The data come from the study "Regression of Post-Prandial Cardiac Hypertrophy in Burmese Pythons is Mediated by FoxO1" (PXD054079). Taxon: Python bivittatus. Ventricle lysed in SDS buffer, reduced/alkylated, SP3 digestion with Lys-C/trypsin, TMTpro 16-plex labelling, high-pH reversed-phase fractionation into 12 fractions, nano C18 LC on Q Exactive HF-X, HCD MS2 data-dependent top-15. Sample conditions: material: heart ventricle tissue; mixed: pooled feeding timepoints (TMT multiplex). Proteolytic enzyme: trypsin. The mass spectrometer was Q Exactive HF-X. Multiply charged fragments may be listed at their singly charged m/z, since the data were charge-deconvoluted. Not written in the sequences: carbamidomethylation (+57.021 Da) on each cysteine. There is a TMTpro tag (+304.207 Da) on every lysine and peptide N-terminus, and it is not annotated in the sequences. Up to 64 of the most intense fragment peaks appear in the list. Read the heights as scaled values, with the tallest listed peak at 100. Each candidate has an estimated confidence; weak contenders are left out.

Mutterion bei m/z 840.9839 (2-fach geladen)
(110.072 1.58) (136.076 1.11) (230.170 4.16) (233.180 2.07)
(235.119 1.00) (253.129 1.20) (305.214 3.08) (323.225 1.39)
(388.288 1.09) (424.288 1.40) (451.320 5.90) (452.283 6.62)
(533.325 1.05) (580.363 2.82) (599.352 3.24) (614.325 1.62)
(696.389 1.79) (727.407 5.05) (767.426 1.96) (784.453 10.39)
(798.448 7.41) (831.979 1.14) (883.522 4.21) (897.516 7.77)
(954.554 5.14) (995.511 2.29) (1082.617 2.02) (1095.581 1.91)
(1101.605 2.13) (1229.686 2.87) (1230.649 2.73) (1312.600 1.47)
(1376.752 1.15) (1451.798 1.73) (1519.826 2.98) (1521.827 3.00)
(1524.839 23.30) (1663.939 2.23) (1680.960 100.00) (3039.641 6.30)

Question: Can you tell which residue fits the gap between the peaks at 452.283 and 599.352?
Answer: The residue mass of phenylalanine (F) is 147.068, which matches the gap of 147.069.

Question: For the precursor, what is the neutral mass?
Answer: Result 1679.953 Da; calc: (m/z − 1.00728) × 2.

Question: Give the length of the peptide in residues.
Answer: 9 amino acid residues.

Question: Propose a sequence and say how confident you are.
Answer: FFQAVGFEK (confident)

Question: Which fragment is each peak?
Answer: 1680.960 (precursor), 784.453 (y4), 897.516 (b5), 798.448 (b4), 452.283 (b1), 451.320 (y1), 727.407 (b3), 883.522 (y5), 599.352 (b2), 305.214 (tag ion), 1229.686 (y8), 580.363 (y2), 1230.649 (b8), 1101.605 (b7), 1082.617 (y7), 767.426 (y4-17), 424.288 (a1), 831.979 (precursor-18^2+)

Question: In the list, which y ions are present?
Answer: y1, y2, y4, y5, y7 and y8.

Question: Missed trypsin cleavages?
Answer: It has none.

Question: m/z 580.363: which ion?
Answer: The signal at m/z 580.363 corresponds to y2, namely the last 2 residues (EK), charge 1+.

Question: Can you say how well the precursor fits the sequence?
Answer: 0.0 ppm, based on a calculated m/z of 840.9839.